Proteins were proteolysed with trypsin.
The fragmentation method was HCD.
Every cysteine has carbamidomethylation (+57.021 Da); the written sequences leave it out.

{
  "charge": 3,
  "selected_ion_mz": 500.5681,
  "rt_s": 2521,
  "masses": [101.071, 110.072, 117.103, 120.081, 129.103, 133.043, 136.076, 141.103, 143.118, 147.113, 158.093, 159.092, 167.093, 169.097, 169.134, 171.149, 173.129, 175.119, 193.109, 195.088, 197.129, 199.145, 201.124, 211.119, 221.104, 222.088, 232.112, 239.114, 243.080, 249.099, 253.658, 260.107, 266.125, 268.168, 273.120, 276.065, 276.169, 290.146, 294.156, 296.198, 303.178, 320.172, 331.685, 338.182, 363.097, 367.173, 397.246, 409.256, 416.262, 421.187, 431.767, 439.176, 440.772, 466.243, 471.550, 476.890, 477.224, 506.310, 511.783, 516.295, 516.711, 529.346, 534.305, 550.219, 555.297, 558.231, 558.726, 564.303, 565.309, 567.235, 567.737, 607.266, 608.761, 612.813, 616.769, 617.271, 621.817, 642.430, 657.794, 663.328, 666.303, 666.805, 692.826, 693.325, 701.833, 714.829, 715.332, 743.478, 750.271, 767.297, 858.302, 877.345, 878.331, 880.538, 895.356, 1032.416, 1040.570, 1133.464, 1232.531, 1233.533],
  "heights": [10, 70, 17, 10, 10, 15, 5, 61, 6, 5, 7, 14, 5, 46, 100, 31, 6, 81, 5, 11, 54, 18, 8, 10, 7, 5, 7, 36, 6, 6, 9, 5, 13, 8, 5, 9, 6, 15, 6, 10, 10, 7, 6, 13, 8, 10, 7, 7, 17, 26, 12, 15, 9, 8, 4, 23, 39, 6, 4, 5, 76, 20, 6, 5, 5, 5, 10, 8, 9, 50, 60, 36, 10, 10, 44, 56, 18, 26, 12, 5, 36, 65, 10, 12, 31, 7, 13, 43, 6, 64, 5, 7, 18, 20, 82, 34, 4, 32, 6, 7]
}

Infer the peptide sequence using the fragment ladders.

From precursor m/z 500.5681 and charge 3+, the neutral mass comes to 1498.682 Da.

y ladder from the C-terminus, baseline water + proton = 19.018:
y1 175.119: +156.101 = R
y2 290.146: +115.027 = D
y3 421.187: +131.041 = M
y4 607.266: +186.079 = W
y5 767.297: +160.031 = C(+57.02)
y6 895.356: +128.059 = Q
y7 1032.416: +137.060 = H
y8 1133.464: +101.048 = T
y9 1232.531: +99.067 = V
Beyond the last y ion, up to the whole peptide (MH+): 267.16 = an open gap

b series | from N-terminus | start H+ (1.007):
b2 169.097: +168.090 = perhaps A + P (order unknown)
b3 268.168: +99.071 = V

So far the sequence reads <gap 168.090>VVTHQCWMDR, with masses in place of the unread parts.

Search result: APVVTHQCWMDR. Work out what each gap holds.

AP weighs 168.090, for the gap of 168.090.
Peptide mass: 1498.681 Da (calculated).

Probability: 99%
Fragment assignments: 175.12 y1, 290.15 y2, 421.19 y3, 607.27 y4, 767.30 y5, 895.36 y6, 1032.42 y7, 516.71 y7++, 1133.46 y8, 567.24 y8++, 1232.53 y9, 616.77 y9++, 666.30 y10++, 714.83 y11++, 476.89 y11+++, 169.10 b2, 268.17 b3, 303.18 b6++, 158.09 y1-NH3, 273.12 y2-NH3, 750.27 y5-NH3, 877.35 y6-H2O, 878.33 y6-NH3, 439.18 y6-H2O++, 558.23 y8-H2O++, 558.73 y8-NH3++, 657.79 y10-NH3++, 141.10 a2, 169.13 internal-PV-CO, 171.15 internal-VV-CO, 173.13 internal-VT-CO, 197.13 internal-PV, 199.15 internal-VV, 201.12 internal-VT, 211.12 internal-TH-CO, 221.10 internal-TH-H2O, 239.11 internal-TH, 266.13 internal-HQ, 296.20 internal-PVV, 320.17 internal-VTH-H2O, 338.18 internal-VTH, 367.17 internal-THQ, 397.25 internal-PVVT, 466.24 internal-VTHQ, 534.31 internal-PVVTH, 101.07 imm Q, 110.07 imm H, 133.04 imm C(cam), 159.09 imm W, 477.22 y11+++ 13C, 567.74 y8++ 13C, 617.27 y9++ 13C, 1233.53 y9 13C